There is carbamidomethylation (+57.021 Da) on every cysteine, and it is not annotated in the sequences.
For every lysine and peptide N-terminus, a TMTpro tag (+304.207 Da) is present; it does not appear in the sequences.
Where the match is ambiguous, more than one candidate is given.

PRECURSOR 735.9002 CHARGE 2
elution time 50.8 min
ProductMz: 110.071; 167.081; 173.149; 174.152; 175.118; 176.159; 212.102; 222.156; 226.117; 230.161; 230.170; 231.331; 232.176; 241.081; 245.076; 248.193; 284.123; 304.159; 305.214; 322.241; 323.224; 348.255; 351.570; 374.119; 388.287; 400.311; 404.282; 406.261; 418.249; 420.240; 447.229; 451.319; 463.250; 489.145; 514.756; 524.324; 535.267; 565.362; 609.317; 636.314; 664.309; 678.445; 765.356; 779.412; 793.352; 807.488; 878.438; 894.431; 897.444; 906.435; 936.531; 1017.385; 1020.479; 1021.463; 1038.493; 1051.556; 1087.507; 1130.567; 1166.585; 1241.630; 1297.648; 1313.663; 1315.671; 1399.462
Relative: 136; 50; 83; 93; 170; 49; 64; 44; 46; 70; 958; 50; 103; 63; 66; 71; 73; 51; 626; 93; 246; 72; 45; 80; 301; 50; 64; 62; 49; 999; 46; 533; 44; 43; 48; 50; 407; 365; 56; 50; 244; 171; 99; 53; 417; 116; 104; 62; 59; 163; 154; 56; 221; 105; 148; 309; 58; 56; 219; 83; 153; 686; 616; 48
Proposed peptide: N(+0.98)DEELNK
Confidence in the match: secure
Monoisotopic mass: 1469.7859 Da; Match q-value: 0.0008
What each peak is: 451.319 (y1+ +K); 565.362 (y2+ +N); 678.445 (y3+ +L); 807.488 (y4+ +E); 936.531 (y5+ +E); 1051.556 (y6+ +D); 420.240 (b1+ +N(+0.98)); 535.267 (b2+ +D); 664.309 (b3+ +E); 793.352 (b4+ +E); 906.435 (b5+ +L); 1020.479 (b6+ +N); 636.314 (a3+); 765.356 (a4+); 878.438 (a5+); 374.119 (int(DEE)); 305.214 (intact tag)

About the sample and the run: Origin (species): Mus musculus. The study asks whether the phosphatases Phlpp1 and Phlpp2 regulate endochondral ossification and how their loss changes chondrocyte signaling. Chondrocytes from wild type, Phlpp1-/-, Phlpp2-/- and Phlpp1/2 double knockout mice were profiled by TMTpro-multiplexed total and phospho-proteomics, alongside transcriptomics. Recorded for this sample: material: chondrocytes; extract: total protein (unenriched); fraction: 10. Cleaved with trypsin. Measurements were performed with Orbitrap Fusion Lumos as the instrument.